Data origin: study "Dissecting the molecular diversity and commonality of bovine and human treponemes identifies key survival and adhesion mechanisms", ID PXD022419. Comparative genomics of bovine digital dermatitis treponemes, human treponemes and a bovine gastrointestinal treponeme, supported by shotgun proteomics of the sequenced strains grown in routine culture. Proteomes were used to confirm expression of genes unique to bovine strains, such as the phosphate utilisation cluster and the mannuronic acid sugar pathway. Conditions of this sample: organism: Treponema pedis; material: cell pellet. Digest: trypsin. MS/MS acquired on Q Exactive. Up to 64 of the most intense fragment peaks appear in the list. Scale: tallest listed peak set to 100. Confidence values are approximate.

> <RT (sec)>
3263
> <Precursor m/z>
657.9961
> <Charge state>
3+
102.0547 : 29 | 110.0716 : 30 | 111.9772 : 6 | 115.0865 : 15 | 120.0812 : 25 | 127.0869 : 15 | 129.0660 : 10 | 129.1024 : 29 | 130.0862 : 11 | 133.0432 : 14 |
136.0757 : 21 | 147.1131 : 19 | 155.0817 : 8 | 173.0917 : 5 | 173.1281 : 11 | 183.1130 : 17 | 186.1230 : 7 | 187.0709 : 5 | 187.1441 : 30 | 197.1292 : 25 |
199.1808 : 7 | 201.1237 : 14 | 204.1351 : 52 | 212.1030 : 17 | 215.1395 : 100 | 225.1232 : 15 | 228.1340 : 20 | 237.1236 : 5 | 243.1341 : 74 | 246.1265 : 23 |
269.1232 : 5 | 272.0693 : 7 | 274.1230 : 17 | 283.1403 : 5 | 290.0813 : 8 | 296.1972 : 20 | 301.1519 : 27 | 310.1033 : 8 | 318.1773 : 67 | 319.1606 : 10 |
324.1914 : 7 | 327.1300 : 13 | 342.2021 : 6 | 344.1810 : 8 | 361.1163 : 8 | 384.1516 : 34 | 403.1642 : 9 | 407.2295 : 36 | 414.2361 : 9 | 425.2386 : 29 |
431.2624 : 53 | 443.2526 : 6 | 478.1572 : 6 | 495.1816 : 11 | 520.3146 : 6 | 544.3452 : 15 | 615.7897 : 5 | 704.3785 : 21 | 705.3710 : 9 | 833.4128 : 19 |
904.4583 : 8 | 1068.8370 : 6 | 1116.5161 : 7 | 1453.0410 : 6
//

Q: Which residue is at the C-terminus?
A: Lysine, written K.

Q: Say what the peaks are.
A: 147.11 [y1]; 204.14 [y2]; 318.18 [y3]; 431.26 [y4]; 544.35 [y5]; 704.38 [y6]; 833.41 [y7]; 904.46 [y8]; 615.79 [y11(2+)]; 243.13 [b2]; 342.20 [b3]; 443.25 [b4]; 129.10 [y1-18]; 130.09 [y1-17]; 186.12 [y2-18]; 301.15 [y3-17]; 414.24 [y4-17]; 344.18 [y6-17(2+)]; 225.12 [b2-18]; 324.19 [b3-18]; 425.24 [b4-18]; 102.05 [a1]; 215.14 [a2]; 127.09 [GP-28 internal]; 155.08 [GP internal]; 173.13 [VT-28 internal]; 183.11 [VT-18 internal]; 187.07 [EG internal]; 201.12 [VT internal]; 212.10 [PN internal]; 228.13 [IN internal]; 246.13 [C(cam)I-28 internal]; 269.12 [GPN internal]; 272.07 [EC(cam)-18 internal]; 274.12 [C(cam)I internal]; 290.08 [EC(cam) internal]; 327.13 [PND internal]; 361.12 [AEC(cam) internal]; 384.15 [GPND internal]; 403.16 [EC(cam)I internal]; 133.04 [immonium C(cam)]

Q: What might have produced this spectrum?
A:
- ELVTLEGPNDAEC(cam)IINGK - 0.99

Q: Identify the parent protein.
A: 8-amino-7-ketopelargonate synthase (TPE_1885, S6A8S9, Treponema pedis), residues 19 to 36.